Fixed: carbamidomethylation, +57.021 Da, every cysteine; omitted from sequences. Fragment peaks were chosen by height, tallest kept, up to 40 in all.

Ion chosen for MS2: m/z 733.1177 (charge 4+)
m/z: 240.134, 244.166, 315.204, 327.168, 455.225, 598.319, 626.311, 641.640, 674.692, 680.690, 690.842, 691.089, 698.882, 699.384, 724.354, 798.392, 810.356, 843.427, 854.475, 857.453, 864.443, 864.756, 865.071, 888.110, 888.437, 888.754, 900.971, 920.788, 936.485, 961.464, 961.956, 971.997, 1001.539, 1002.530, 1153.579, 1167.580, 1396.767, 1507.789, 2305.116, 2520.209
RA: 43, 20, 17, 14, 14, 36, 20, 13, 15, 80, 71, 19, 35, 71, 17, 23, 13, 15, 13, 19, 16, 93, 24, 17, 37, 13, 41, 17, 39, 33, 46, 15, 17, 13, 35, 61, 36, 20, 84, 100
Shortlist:
  VAPAAGASPSAKPQYTQHPM(ox)SDAIGSFVK [60%]
Observed mass: 2928.442 Da
Marked peaks: int APA (240.134), int PAAGAS (455.225), b24³⁺ (798.392), y26³⁺ (888.110), y26³⁺ iso1 (888.437), y17²⁺ (961.464), y11 (1167.580), y21 (2305.116), y24 (2520.209)

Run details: The biological source of the sample is Sordaria macrospora. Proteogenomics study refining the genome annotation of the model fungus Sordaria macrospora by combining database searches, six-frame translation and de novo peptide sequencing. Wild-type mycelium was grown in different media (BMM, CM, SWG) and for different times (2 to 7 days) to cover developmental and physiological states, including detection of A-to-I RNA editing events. Digestion of the proteins employed trypsin.